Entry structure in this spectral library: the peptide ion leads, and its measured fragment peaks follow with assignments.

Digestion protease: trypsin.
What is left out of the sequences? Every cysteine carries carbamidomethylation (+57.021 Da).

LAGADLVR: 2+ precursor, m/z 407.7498
837.404 <85>
701.408 <313> (y7+)
701.362 <212>
684.338 <150>
630.400 <212>
630.358 <428> (y6+)
598.315 <85>
596.198 <85>
595.318 <86>
573.345 <139> (y5+)
557.284 <277>
507.279 <108>
504.260 <85>
502.298 <213> (y4+)
484.306 <85>
387.278 <382> (y3+)
369.175 <139>
357.187 <216>
325.137 <127>
315.145 <169>
295.189 <139>
257.171 <181>
255.120 <212>
244.102 <339>
242.163 <236>
240.105 <169>
231.130 <213>
229.136 <169>
200.109 <169>
175.127 <555>
157.145 <406>
130.098 <170>
120.090 <266>
110.079 <381>
86.106 <1000>
84.091 <301>
Confidence in the match: very strong, 99%

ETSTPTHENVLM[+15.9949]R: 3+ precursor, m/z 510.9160
1147.643 <179>
1048.568 <205>
1015.493 <179> (y8+)
979.389 <181>
961.476 <269>
951.504 <627> (y8-CH4SO+)
921.430 <627>
914.446 <383> (y7+)
864.461 <293>
864.398 <383>
850.457 <840> (y7-CH4SO+)
808.355 <475>
793.383 <269>
791.345 <179>
777.388 <627> (y6+)
768.363 <203>
762.354 <179>
751.376 <179>
740.326 <179>
722.357 <651>
713.384 <1000>
700.337 <203>
648.348 <272> (y5+)
584.344 <807>
579.261 <360>
556.779 <358> (y9++)
535.760 <203>
524.772 <383>
506.270 <203>
491.242 <205>
476.268 <360>
457.735 <538> (y7++)
452.231 <293>
435.242 <472> (y3+)
425.735 <358>
398.165 <269>
389.207 <717> (y6++)
383.164 <358>
355.183 <269>
316.150 <448>
278.152 <448>
228.143 <538>
221.108 <358>
213.099 <448>
195.079 <538>
185.098 <538>
157.103 <360>
143.088 <358>
140.076 <546>
129.107 <358>
110.077 <815>
102.069 <358>
86.103 <383>
Confidence in the match: very strong, 99%